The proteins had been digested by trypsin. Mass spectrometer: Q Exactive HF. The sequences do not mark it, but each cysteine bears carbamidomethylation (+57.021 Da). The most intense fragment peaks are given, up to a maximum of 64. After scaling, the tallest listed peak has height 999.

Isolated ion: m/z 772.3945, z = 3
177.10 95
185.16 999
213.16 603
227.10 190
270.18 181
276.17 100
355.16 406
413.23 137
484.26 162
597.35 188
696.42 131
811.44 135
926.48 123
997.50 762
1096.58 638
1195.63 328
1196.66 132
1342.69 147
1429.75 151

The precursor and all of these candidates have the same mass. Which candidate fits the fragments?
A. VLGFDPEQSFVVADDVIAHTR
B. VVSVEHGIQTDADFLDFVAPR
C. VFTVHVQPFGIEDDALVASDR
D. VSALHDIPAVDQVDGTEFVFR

Selected: A, VLGFDPEQSFVVADDVIAHTR. Counting the matched b and y ions gives 14 for A, 0 for B, 1 for C and 1 for D.

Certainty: 99%
Fragment assignments: a2 = 185.16 | b2 = 213.16 | PE internal = 227.10 | b3 = 270.18 | y2 = 276.17 | PEQ internal = 355.16 | y3 = 413.23 | y4 = 484.26 | y5 = 597.35 | y6 = 696.42 | y7 = 811.44 | y8 = 926.48 | y9 = 997.50 | y10 = 1096.58 | y11 = 1195.63 | y12 = 1342.69 | y13 = 1429.75